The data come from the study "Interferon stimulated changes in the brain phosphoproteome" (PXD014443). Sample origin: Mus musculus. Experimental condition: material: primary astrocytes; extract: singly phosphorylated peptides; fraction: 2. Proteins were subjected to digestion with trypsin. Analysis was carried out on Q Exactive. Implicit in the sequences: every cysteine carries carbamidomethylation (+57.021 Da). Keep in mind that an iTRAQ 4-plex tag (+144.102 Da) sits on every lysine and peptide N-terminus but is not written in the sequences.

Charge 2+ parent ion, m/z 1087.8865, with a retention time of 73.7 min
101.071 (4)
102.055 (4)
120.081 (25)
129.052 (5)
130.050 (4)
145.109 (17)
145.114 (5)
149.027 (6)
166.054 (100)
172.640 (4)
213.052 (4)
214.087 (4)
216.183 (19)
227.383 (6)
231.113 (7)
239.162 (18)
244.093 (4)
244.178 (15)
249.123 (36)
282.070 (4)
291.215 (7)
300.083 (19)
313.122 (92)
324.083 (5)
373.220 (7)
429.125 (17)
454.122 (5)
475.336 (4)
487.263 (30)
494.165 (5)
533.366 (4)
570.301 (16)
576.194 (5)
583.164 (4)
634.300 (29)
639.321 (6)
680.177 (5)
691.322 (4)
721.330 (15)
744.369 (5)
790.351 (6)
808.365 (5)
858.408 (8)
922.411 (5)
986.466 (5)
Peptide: VENM[Oxidation]SSNQDGNDS[Phospho]DEFM[Oxidation] (almost certain)
Modified residues: oxidation on M4, phosphorylation on S13 and oxidation on M17 | Molecular formula: C78[13C]3H124N22[15N]O41PS2 | Monoisotopic mass: 2173.7575 Da | Intensity explained: 74% | Bonds covered: 9 of 16 | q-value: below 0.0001 | Source protein: Coiled-coil domain-containing protein 25 (Ccdc25, Q78PG9) | Protein positions: 192-208 | Taxon: Mus musculus | Observed mass: 2173.758 Da
Labelled peaks: 101.071 immonium Q, 102.055 immonium E, 120.081 immonium F, 145.109 intact tag, 166.054 y1, 216.183 a1, 244.093 internal EN, 244.178 b1, 249.123 y2-64, 313.122 y2, 373.220 b2, 487.263 b3, 570.301 b4-64, 634.300 b4, 721.330 b5, 744.369 b6-64, 790.351 b6-18, 808.365 b6, 858.408 b7-64, 922.411 b7, 986.466 b8-64